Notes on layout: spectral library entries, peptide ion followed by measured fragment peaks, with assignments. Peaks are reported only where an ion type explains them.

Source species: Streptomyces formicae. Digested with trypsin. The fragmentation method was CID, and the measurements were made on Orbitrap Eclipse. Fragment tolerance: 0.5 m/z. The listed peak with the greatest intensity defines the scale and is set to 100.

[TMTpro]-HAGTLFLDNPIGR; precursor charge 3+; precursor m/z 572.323
232.11 <7> <y2>
336.18 <24> <y6++ or b4++>
392.70 <64> <y7++ or b5++>
442.25 <52> <y4 or b1>
457.26 <18> <b6-H2O++ or y8-H2O++>
466.23 <100> <y8++ or b6++>
513.74 <10> <b7-H2O++ or y9-H2O++>
522.84 <71> <y9++ or b7++>
556.31 <34> <y5>
557.28 <7> <y5 M+1>
566.34 <9> <p-H2O+++>
580.30 <16> <b8++>
628.35 <13> <b9-H2O++ or y12-H2O++>
637.34 <33> <y12++ or b9++>
671.41 <72> <b4 or y6>
685.89 <3> <b10++>
742.90 <8> <b11++>
770.88 <4> <b12++>
784.47 <68> <y7 or b5>
931.53 <54> <y8 or b6>
How sure: 99%

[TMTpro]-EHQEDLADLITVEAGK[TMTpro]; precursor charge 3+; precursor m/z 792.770
451.29 <43> <y1>
452.31 <7> <y1 M+1>
508.39 <100> <y2>
509.31 <11> <y2 M+1>
579.35 <29> <y3>
621.71 <11> <b8++>
669.43 <19> <b9-H2O++>
678.34 <25> <b9++>
708.38 <44> <y4>
735.32 <38> <b10++>
774.82 <11> <y12++>
776.43 <38> <b11-H2O++>
807.45 <7> <y5>
899.45 <49> <b13++>
908.56 <24> <y6>
934.97 <81> <b14++>
954.47 <18> <b15-H2O++>
963.41 <36> <b15++>
1468.75 <6> <b10>
How sure: 99%

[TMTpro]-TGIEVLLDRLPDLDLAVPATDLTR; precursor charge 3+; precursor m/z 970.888
389.25 <26> <y3>
651.35 <17> <b9++>
705.41 <12> <b4>
773.46 <46> <y7>
774.48 <18> <y7 M+1>
804.41 <13> <b5>
813.96 <75> <b12++>
872.48 <15> <y8>
883.98 <93> <y16++>
917.60 <14> <b6>
928.49 <100> <b14++>
943.49 <17> <y9>
984.50 <9> <b15++>
1020.54 <37> <b16++>
1056.56 <87> <y10>
1057.56 <70> <y10 M+1>
1070.09 <67> <b17++>
1103.65 <10> <y20++>
1145.68 <42> <b8>
1146.68 <28> <b8 M+1>
1262.11 <46> <b21++>
1284.73 <87> <y12>
1285.72 <84> <y12 M+1>
1496.80 <13> <y14>
How sure: 99%

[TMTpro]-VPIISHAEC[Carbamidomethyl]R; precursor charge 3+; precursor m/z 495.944
251.13 <14> <b2++>
335.16 <38> <y2>
336.64 <53> <y5++>
376.32 <2> <a1>
380.11 <54> <y6++>
404.27 <45> <b1>
405.24 <4> <b1 M+1>
407.85 <11> <b5++>
436.71 <27> <y7++>
464.19 <33> <y3>
467.30 <26> <b6-H2O++>
476.24 <22> <b6++>
489.90 <37> <p-H2O+++>
511.86 <23> <b7++>
535.23 <71> <y4>
541.80 <15> <y9++>
576.30 <43> <b8++>
614.41 <100> <b3>
615.41 <18> <b3 M+1>
656.36 <8> <b9++>
672.26 <42> <y5>
673.19 <9> <y5 M+1>
727.50 <36> <b4>
728.51 <7> <b4 M+1>
759.27 <58> <y6>
760.21 <15> <y6 M+1>
796.54 <11> <b5-H2O>
797.41 <2> <b5-H2O M+1>
814.48 <29> <b5>
872.33 <15> <y7>
873.36 <3> <y7 M+1>
1082.48 <8> <y9>
1083.49 <4> <y9 M+1>
How sure: 99%

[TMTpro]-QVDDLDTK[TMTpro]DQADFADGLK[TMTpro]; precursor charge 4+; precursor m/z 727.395
404.23 <10> <y5++>
451.30 <100> <y1>
452.24 <19> <y1 M+1>
532.32 <3> <b2>
564.38 <28> <y2>
565.49 <6> <y2 M+1>
736.41 <36> <y4>
762.35 <32> <b4>
789.41 <7> <y5-H2O>
807.48 <16> <y5>
820.02 <29> <b9++>
875.46 <9> <b5>
876.30 <4> <b5 M+1>
884.44 <12> <b10++>
919.45 <14> <b11++>
977.02 <34> <b12++>
1050.51 <13> <b13++>
1086.05 <13> <b14++>
1172.07 <5> <b16++>
How sure: 99%

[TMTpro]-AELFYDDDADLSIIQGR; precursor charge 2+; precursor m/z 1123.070
376.23 <6> <b1>
473.22 <6> <y4>
505.33 <32> <b2>
590.29 <5> <a3>
618.32 <27> <b3>
655.23 <6> <y6-H2O>
673.36 <11> <y6>
737.38 <8> <a4>
765.37 <42> <b4>
786.51 <100> <y7>
787.45 <8> <y7 M+1>
901.54 <10> <y8>
928.40 <25> <b5>
929.20 <10> <b5 M+1>
972.55 <75> <y9>
1043.36 <36> <b6>
1087.47 <66> <y10>
1158.51 <42> <b7>
1159.43 <5> <b7 M+1>
1202.55 <56> <y11>
1255.50 <6> <b8-H2O>
1273.54 <42> <b8>
1317.57 <32> <y12>
1344.66 <7> <b9>
1459.58 <82> <b10>
1460.58 <10> <b10 M+1>
1462.60 <6> <y13-H2O>
1480.69 <62> <y13>
1572.66 <17> <b11>
1627.76 <44> <y14>
1641.61 <8> <b12-H2O>
1659.65 <6> <b12>
1740.70 <30> <y15>
1741.71 <8> <y15 M+1>
1754.80 <7> <b13-H2O>
1851.75 <6> <y16-H2O>
1869.74 <20> <y16>
1870.62 <7> <y16 M+1>
1885.95 <13> <b14>
How sure: 99%